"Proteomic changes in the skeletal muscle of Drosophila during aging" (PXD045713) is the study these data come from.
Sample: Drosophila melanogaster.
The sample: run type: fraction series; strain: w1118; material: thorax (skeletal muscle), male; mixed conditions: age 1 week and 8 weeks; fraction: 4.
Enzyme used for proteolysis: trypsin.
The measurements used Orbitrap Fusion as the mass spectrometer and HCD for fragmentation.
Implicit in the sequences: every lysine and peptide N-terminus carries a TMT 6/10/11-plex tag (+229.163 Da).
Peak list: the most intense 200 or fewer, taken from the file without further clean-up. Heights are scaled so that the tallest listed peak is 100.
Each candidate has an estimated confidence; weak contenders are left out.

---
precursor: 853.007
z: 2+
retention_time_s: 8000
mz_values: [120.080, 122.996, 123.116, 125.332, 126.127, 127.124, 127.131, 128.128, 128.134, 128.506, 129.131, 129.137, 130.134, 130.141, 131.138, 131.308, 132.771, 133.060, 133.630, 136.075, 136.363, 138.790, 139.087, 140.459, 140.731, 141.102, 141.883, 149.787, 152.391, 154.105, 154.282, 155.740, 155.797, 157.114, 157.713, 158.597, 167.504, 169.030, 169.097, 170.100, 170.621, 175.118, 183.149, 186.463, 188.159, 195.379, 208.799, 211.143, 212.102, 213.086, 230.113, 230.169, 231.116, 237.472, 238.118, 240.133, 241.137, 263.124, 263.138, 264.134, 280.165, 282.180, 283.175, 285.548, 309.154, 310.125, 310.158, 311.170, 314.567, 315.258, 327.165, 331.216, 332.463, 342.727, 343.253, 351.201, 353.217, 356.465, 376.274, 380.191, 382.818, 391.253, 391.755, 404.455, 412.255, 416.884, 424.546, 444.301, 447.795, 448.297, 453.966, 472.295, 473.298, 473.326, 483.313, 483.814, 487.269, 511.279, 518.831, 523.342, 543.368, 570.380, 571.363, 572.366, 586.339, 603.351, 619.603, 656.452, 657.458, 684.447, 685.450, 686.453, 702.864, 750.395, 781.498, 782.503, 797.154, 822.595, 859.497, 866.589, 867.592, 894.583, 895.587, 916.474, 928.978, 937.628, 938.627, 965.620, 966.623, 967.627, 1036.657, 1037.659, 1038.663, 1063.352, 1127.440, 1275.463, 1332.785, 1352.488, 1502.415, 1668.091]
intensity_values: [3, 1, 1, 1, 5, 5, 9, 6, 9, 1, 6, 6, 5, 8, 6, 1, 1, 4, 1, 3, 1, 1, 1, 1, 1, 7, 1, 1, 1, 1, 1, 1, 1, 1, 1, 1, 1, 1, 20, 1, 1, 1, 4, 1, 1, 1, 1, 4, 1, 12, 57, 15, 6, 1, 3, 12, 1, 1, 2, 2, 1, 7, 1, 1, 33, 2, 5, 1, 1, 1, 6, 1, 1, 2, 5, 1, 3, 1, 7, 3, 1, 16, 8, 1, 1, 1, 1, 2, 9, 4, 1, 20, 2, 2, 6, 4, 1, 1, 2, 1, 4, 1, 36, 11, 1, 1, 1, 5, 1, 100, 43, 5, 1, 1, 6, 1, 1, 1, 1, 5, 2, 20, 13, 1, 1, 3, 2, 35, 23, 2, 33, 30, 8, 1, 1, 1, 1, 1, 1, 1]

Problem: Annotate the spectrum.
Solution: 133.06 (y1), 230.11 (y2), 343.25 (b1), 472.30 (b2), 571.36 (b3), 684.45 (b4), 781.50 (b5), 894.58 (b6), 965.62 (b7), 1036.66 (b8), 212.10 (y2-H2O), 213.09 (y2-NH3), 315.26 (a1), 444.30 (a2), 543.37 (a3), 656.45 (a4), 866.59 (a6), 937.63 (a7), 141.10 (int(AP-CO)), 169.10 (int(AP)), 183.15 (int(LP-CO)), 211.14 (int(LP)), 240.13 (int(AAP)), 282.18 (int(PLA)), 311.17 (int(AAPA)), 327.17 (int(PAAS)), 353.22 (int(PLAA)), 230.17 (cleaved tag), 126.13 (tag reporter), 127.12 (tag reporter), 127.13 (tag reporter), 128.13 (tag reporter), 128.13 (tag reporter), 129.13 (tag reporter), 129.14 (tag reporter), 130.13 (tag reporter), 130.14 (tag reporter), 131.14 (tag reporter), 170.10 (int(AP) 13C), 231.12 (y2 13C), 241.14 (int(AAP) 13C), 473.30 (b2 13C), 572.37 (b3 13C), 657.46 (a4 13C), 685.45 (b4 13C), 686.45 (b4 13C2), 782.50 (b5 13C), 867.59 (a6 13C), 895.59 (b6 13C), 938.63 (a7 13C), 966.62 (b7 13C), 967.63 (b7 13C2), 1037.66 (b8 13C), 1038.66 (b8 13C2)

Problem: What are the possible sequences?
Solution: LEVLPLAAPAASIPN (99%)